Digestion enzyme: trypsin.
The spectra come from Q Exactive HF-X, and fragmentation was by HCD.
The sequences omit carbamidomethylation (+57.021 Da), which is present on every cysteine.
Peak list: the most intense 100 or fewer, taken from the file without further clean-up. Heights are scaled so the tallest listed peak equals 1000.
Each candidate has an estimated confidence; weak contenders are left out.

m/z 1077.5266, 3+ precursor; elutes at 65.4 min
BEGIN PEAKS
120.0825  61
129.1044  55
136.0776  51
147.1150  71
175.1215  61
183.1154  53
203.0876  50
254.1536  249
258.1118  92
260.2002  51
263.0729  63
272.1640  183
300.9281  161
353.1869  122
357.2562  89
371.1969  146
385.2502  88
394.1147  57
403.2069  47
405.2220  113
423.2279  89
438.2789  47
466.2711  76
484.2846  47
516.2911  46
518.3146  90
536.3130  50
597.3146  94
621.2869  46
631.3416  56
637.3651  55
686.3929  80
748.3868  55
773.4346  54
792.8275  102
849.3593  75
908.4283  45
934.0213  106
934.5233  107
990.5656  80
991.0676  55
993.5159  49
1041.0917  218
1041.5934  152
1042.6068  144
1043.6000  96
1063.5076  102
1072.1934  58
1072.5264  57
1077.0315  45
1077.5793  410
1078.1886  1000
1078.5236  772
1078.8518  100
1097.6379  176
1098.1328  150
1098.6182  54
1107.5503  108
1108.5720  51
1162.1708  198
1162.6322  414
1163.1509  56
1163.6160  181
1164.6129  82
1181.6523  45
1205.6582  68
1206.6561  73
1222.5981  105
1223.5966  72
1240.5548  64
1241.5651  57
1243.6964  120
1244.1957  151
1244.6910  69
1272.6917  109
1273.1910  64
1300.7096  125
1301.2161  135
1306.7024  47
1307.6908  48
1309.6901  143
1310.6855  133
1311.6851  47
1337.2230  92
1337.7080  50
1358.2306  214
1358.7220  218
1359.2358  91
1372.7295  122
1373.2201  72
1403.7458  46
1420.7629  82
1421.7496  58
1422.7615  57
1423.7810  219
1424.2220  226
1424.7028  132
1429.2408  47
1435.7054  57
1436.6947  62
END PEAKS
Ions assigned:
- 129.1044: y1-H2O
- 136.0776: imm Y
- 147.1150: y1
- 260.2002: y2
- 263.0729: b2
- 394.1147: b3
- 484.2846: y9-H2O(2+)
- 792.8275: b13(2+)
- 1205.6582: y11
- 1206.6561: y11 13C
- 1306.7024: y12
- 1403.7458: y13-NH3
- 1420.7629: y13
Best hit: M[Oxidation]DMSLTMCHLYANLLNTYGDNGNLLVLK (65%); else MDM[Oxidation]SLTMCHLYANLLNTYGDNGNLLVLK (25%)
Same sequence; the site is what is uncertain.
Organism: Brochothrix thermosphacta | Observed mass: 3229.558 Da